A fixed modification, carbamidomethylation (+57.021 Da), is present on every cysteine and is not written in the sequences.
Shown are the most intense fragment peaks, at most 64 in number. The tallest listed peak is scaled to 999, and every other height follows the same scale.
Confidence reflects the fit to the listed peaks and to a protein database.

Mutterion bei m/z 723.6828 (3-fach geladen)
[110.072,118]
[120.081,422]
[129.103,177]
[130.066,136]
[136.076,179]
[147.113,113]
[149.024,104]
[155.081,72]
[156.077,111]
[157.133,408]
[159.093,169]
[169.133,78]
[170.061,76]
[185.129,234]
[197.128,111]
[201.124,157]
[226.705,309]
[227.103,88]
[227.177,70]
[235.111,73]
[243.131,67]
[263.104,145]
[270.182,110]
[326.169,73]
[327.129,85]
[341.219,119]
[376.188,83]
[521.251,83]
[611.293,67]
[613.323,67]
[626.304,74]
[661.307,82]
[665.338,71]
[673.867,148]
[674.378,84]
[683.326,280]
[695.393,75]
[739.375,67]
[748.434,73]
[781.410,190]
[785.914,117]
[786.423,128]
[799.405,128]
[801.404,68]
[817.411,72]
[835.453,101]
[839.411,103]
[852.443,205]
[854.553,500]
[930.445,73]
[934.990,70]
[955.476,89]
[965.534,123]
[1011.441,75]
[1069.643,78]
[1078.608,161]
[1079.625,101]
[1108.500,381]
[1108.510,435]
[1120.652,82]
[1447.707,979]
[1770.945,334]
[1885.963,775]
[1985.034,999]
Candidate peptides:
#1 VEGSFPVTMLPGDGVGPELMH, 0.90
Formula: C96H149N23O30S2; Share of listed intensity explained: 19%; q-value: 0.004; Species: Homo sapiens; Cleavage: one end was not made by the enzyme; Residues the ladder does not order: V1-T8, G12-D13, G14-V15, P17-M20
Peak identities: 110.072 [Imm-H] | 120.081 [Imm-F] | 156.077 [y1] | 201.124 [a2] | 611.293 [y12^2] | 626.304 [y5] | 683.326 [y6] | 799.405 [b8-H2O] | 817.411 [b8] | 839.411 [y8] | 930.445 [b9-H2O] | 1011.441 [y10] | 1108.510 [y11]

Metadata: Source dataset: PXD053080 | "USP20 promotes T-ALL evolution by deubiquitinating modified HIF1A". In terms of species, the sample is from Homo sapiens. Sample details: material: cell lysate immunoprecipitate; genotype: USP20-Flag overexpression; treatment: anti-Flag (USP20-Flag) pull-down. The peptides come from proteins digested with trypsin. The mass spectrometer used for acquisition was Orbitrap Exploris 480. Note that fragments of known charge are reported as if singly charged.